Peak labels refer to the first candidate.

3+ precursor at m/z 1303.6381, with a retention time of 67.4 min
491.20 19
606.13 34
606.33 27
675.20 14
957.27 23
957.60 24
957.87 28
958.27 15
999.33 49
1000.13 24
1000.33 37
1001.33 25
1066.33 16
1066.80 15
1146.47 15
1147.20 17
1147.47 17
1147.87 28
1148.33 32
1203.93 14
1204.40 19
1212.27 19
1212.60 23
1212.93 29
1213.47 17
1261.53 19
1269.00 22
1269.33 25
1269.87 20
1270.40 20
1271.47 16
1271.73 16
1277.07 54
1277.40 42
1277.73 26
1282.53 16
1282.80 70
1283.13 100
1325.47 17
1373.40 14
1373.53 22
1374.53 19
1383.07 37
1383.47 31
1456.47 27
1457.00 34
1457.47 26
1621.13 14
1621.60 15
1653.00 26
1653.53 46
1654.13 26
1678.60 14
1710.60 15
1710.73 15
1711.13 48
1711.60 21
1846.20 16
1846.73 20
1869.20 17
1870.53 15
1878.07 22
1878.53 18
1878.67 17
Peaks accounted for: 491.20 b(2) | 606.13 b(3) | 675.20 y(5) | 957.27 b(11) 2+ | 999.33 y(8) | 1066.33 b(13) 2+ | 1146.47 y(9) | 1147.87 b(14) 2+ | 1212.27 b(15) 2+ | 1269.00 b(16) 2+ | 1325.47 b(17) 2+ | 1373.53 y(11) | 1374.53 y(11) isotope
What it could be: {"(tmtpro)-ADN(deam)NFNK(tmtpro)EQQNAFYEILNM(ox)PNLNEEQR": "50%", "(tmtpro)-ADNNFNK(tmtpro)EQQN(deam)AFYEILNM(ox)PNLNEEQR": "10%", "(tmtpro)-ADNN(deam)FNK(tmtpro)EQQNAFYEILNM(ox)PNLNEEQR": "5%", "(tmtpro)-ADNNFN(deam)K(tmtpro)EQQNAFYEILNM(ox)PNLNEEQR": "5%"}

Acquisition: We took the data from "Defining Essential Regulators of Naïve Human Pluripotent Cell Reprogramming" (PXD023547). organism=Homo sapiens. The sample: material: pluripotent stem cell chromatin; extract: anti-PCGF3+5 chromatin immunoprecipitation (RIME). The peptides come from proteins digested with trypsin. Instrument used: Orbitrap Fusion Lumos. Fragmentation used: CID. Fragment masses are of low resolution, good to about 0.5 m/z.